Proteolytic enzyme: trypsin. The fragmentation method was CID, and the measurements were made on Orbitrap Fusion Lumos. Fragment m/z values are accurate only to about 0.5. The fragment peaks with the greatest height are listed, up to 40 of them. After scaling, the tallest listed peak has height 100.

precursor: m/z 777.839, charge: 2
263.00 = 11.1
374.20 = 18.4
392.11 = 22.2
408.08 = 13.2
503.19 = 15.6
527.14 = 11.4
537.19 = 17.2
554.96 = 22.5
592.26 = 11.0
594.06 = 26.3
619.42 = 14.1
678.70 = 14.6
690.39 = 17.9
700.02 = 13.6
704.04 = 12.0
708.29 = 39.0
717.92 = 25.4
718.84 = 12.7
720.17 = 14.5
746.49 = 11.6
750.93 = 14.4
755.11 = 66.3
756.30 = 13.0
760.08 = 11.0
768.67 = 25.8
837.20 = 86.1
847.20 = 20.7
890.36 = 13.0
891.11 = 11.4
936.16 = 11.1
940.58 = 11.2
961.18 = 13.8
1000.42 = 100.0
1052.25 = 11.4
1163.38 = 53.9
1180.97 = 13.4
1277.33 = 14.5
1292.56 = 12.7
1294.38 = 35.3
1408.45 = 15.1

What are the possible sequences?
FDEYYENGYLNK
ID confidence: 0.99

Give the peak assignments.
y8 1000.42, y7 837.20, y9 1163.38, y6 708.29, b10 1294.38, y5 594.06, p-H2O++ 768.67, b5 717.92, b4 554.96, b3 392.11, b6 847.20, y3 374.20, y4 537.19, b11 1408.45, b10-NH3 1277.33, b7 961.18, b5-H2O 700.02, y10 1292.56, b5 iso1 718.84, y11++ 704.04, a4 527.14, b2 263.00

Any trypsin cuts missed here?
It has none.

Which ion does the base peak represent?
What appears at m/z 1000.42 is y8, namely the last 8 residues (YENGYLNK), charge 1+.

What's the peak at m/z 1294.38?
The peak at m/z 1294.38 belongs to b10, i.e. the first 10 residues (FDEYYENGYL), charge 1+.

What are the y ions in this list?
y3, y4, y5, y6, y7, y8, y9, y10 and y11.